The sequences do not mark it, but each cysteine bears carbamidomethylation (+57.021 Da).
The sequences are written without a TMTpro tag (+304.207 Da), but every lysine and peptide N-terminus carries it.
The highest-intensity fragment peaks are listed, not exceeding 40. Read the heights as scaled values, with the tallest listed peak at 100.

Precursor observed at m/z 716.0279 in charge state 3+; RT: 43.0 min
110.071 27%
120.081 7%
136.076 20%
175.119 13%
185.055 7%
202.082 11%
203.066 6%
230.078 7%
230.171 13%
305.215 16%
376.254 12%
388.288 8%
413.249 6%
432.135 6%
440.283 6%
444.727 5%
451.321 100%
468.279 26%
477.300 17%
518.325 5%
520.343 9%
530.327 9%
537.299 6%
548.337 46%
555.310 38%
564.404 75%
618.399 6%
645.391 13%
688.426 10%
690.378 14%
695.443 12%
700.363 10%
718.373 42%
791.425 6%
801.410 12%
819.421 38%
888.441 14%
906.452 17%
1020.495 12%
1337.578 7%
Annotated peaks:
| m/z | ion |
|---|---|
| 451.321 | y1+ |
| 564.404 | y2+ |
| 695.443 | y3+ |
| 468.279 | b1+ |
| 555.310 | b2+ |
| 718.373 | b3+ |
| 819.421 | b4+ |
| 906.452 | b5+ |
| 1020.495 | b6+ |
| 1337.578 | b9+ |
| 537.299 | b2-H2O+ |
| 700.363 | b3-H2O+ |
| 801.410 | b4-H2O+ |
| 888.441 | b5-H2O+ |
| 440.283 | a1+ |
| 690.378 | a3+ |
| 791.425 | a4+ |
| 185.055 | internal-SD-H2O |
| 202.082 | internal-SN |
| 203.066 | internal-SD |
| 230.078 | internal-DN |
| 432.135 | internal-NSDD |
| 136.076 | Y immonium |
| 305.215 | intact tag |
Assignment: YSYTSNSDDNMLK
Probability correct: 99%
Chemical formula: C80[13C]14H146N18[15N]4O32S
Theoretical neutral mass: 2145.0545 Da
Precursor mass error: +3.4 ppm
Backbone bonds with an ion: 10 of 12
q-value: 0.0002
From protein: BTB/POZ domain-containing adapter for CUL3-mediated RhoA degradation protein 3 (KCTD10, Q9H3F6)
Position in protein: 172-184
Species: Homo sapiens
Precursor neutral mass: 2145.062 Da
Order not shown by the fragments: S7-D9

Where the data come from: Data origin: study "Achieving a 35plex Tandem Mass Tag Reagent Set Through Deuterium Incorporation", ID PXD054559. Sample organism: Homo sapiens. Protein digestion was performed with trypsin. How were the ions fragmented? By HCD.